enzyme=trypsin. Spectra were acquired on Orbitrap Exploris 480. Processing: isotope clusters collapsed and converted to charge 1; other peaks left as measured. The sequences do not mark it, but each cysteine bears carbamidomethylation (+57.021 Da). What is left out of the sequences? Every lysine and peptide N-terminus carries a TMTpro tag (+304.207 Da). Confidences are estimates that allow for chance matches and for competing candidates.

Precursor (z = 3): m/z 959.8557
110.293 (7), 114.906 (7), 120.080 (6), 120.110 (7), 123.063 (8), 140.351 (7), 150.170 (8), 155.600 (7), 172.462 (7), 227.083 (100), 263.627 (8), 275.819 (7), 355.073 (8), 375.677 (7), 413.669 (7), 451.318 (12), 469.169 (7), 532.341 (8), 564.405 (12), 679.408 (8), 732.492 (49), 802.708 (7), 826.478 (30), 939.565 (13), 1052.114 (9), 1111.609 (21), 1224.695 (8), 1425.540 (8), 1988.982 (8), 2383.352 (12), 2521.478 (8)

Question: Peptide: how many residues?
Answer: Residue count: 19.

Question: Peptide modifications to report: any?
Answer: The answer is no.

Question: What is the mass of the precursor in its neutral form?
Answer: 2876.545 Da, the result of (m/z minus 1.00728) times 3.

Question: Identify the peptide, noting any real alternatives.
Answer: VQFFIGDLCNQQDLYPALK 0.99

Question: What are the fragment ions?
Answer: imm F (120.080) | y1 (451.318) | b2 (532.341) | y2 (564.405) | b3 (679.408) | y4 (732.492) | b4 (826.478) | b5 (939.565) | b7 (1111.609) | b8 (1224.695)

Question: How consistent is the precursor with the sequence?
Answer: From the calculated m/z, 959.8537, an error of +2.1 ppm follows.

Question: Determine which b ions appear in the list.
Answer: b2, b3, b4, b5, b7 and b8.

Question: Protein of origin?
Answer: Sterol-4-alpha-carboxylate 3-dehydrogenase, decarboxylating (Nsdhl, Q5PPL3), residues 67 to 85.